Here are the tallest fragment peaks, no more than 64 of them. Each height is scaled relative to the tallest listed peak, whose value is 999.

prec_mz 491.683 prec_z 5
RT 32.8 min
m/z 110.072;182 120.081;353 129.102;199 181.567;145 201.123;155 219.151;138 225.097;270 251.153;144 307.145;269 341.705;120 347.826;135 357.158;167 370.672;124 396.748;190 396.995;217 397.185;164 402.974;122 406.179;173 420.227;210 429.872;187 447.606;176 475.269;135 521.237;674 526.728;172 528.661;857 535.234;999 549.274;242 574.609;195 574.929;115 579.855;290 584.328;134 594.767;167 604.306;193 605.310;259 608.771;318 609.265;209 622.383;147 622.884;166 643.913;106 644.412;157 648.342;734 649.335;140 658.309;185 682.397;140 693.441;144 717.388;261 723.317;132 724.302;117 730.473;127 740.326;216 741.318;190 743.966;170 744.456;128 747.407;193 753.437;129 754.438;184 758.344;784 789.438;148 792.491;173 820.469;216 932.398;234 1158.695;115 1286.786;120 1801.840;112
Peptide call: QRAEGTDIPTVKPLKPRPEPPK - fairly high, 90%
Modifications: none | Elemental formula: C109H184N32O32 | Share of listed intensity explained: 27% | Source protein: Zinc finger C2HC domain-containing protein 1A (ZC2HC1A, Q96GY0) | Species: Homo sapiens | Precursor neutral mass: 2453.379 Da
Peak labels:
820.469  y7
1158.695  y10
579.855  y10²⁺
1286.786  y11
643.913  y11²⁺
693.441  y12²⁺
743.966  y13²⁺
792.491  y14²⁺
528.661  y14³⁺
758.344  b7
129.102  y1-H2O
740.326  b7-H2O
741.318  b7-NH3
370.672  b7-H2O²⁺
644.412  y11²⁺ iso1
Likely interfering peptide: ARQVQVALETAQR (3+), giving y5 604.306, b6 682.397, y6 717.388, b7 753.437

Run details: The sample under study is from Homo sapiens. The study sought interaction partners and phosphorylation sites of CRTC2 after DNA damage. Proteolysis was carried out with trypsin. Fragment spectra were generated by HCD and measured on Orbitrap Eclipse.